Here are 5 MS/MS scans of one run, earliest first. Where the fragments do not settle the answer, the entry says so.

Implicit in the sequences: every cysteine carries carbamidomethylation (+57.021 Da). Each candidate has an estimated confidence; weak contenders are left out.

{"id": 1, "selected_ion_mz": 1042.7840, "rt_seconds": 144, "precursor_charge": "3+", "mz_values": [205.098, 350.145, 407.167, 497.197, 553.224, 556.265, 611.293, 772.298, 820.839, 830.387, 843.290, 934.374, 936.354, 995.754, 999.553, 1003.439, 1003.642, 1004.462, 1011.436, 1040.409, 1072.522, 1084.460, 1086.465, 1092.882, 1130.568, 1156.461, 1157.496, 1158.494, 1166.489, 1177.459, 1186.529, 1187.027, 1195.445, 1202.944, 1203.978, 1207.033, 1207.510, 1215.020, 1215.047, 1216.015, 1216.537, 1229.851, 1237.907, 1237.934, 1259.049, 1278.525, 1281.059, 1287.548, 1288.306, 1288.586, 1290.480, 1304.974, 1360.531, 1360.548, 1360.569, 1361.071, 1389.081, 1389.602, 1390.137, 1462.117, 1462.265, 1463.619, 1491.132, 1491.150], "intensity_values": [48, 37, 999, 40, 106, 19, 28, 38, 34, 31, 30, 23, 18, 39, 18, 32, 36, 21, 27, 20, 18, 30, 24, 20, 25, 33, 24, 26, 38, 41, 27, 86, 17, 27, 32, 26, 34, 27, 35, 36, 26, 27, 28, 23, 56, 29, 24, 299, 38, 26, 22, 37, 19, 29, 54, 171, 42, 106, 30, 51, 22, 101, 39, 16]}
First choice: HPGTCPDGRCVNSPGSYTCLPCEEGYR [tentative, 60%]
Ion assignments: y6(2+) at 407.167; y22(2+) at 1287.548; b5 at 553.224; b21(2+) at 1157.496; y22-H2O(2+) at 1278.525

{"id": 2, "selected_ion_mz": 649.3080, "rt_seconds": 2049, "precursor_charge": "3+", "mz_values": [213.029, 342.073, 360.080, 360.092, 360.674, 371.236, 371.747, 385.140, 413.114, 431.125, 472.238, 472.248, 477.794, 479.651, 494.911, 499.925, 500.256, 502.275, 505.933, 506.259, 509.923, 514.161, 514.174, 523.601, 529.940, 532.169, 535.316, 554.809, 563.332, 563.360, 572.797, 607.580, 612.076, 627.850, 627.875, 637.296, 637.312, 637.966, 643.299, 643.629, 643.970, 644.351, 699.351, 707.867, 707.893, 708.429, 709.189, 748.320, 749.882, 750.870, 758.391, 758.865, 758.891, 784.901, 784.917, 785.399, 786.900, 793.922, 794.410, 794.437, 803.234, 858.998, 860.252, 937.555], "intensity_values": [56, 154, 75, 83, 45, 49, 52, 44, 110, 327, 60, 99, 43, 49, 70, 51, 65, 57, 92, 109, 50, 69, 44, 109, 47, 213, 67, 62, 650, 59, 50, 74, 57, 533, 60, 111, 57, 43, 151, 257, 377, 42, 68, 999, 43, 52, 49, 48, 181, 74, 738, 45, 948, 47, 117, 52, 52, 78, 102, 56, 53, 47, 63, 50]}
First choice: unknown

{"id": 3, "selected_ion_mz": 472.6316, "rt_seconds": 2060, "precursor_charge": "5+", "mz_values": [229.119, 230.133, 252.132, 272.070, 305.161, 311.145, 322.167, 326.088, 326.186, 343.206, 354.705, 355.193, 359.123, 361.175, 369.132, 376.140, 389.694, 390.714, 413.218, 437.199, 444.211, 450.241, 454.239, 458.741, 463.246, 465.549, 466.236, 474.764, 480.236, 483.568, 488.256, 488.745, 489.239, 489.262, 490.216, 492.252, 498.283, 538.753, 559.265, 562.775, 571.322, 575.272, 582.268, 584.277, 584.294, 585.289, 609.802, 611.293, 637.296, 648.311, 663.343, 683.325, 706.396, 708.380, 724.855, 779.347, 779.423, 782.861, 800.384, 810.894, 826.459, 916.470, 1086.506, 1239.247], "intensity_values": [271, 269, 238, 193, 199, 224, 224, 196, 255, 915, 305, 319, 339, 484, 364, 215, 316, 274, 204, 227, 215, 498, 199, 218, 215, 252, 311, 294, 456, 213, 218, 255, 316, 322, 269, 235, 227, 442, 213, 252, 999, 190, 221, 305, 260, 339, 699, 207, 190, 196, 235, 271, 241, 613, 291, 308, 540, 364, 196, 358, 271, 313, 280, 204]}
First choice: QCSILHGPTFAACHAHVEPAR [good, 90%]
Ion assignments: y3 at 343.206; y5 at 571.322; y6 at 708.380; y7 at 779.423; y8 at 916.470; y8(2+) at 458.741; y9(2+) at 538.753; y11(2+) at 609.802; y12(2+) at 683.325; y15(2+) at 810.894; y3-NH3 at 326.186; y4-H2O at 454.239; y13-H2O(2+) at 724.855; b2-NH3 at 272.070; b5-H2O at 584.294; b6-H2O(2+) at 361.175; b7-NH3 at 779.347; b7-H2O(2+) at 389.694; b9-H2O(2+) at 488.745; b9-NH3(2+) at 489.239; int(VE) at 229.119; int(ACH) at 369.132

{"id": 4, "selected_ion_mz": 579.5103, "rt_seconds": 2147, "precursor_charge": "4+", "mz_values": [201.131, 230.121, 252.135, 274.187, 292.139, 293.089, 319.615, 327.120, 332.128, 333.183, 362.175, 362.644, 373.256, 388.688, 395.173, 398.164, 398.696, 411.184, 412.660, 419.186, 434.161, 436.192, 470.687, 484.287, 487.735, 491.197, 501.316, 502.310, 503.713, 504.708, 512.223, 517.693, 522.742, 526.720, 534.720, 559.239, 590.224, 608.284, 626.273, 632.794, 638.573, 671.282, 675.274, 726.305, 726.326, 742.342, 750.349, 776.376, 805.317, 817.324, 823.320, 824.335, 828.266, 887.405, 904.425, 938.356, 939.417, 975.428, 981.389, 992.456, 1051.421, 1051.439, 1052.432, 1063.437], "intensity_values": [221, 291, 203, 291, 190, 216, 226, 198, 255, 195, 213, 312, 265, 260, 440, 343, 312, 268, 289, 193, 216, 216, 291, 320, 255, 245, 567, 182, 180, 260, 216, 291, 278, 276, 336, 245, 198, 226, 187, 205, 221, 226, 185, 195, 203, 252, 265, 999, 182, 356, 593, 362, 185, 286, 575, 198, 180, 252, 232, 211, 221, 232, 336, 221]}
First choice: DLAGHCYYALCSQDCQVVR [good, 90%]
Ion assignments: y2 at 274.187; y3 at 373.256; y4 at 501.316; y6 at 776.376; y6(2+) at 388.688; y7 at 904.425; y10(2+) at 632.794; b7 at 817.324; b9 at 1051.439; y4-NH3 at 484.287; y7-NH3 at 887.405

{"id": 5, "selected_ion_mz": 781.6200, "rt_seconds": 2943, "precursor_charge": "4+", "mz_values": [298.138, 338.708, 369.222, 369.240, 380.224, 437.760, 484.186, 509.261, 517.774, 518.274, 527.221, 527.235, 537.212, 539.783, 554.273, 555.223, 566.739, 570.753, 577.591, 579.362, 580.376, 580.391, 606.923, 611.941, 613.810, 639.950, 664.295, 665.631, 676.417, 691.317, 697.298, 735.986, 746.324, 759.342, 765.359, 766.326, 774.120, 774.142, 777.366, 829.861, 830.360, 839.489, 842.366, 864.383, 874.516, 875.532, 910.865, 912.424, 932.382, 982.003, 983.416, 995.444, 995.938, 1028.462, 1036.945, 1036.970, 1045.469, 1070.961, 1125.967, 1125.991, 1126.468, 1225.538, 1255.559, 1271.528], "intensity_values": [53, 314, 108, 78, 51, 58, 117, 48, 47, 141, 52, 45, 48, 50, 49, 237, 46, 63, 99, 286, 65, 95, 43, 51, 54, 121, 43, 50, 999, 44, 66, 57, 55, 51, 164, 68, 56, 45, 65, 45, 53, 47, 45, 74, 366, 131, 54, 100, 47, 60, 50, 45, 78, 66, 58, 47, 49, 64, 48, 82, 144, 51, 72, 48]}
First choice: CPPEAPIFDEDKMQCVATCPTPPLPPR [good, 90%]
Ion assignments: y3 at 369.222; y5 at 579.362; y6 at 676.417; y6(2+) at 338.708; y8 at 874.516; y8(2+) at 437.760; y9(2+) at 517.774; b4 at 484.186; b5 at 555.223; b7 at 765.359; b8 at 912.424; b11 at 1271.528; b14(2+) at 829.861; b18(2+) at 1045.469; y7-H2O(2+) at 380.224; y9-NH3(2+) at 509.261; b5-H2O at 537.212; b12-H2O(2+) at 691.317; b18-NH3(2+) at 1036.945; prec-NH3(4+) at 777.366; int(PEA) at 298.138; b14(2+) 13C at 830.360

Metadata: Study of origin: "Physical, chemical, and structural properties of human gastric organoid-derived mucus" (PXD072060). The study covers Homo sapiens and Sus scrofa domesticus. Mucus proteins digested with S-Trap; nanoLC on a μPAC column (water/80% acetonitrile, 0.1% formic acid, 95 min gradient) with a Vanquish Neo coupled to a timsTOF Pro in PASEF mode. The peptides come from proteins digested with trypsin. The instrument in this experiment was Bruker Daltonics timsTOF series.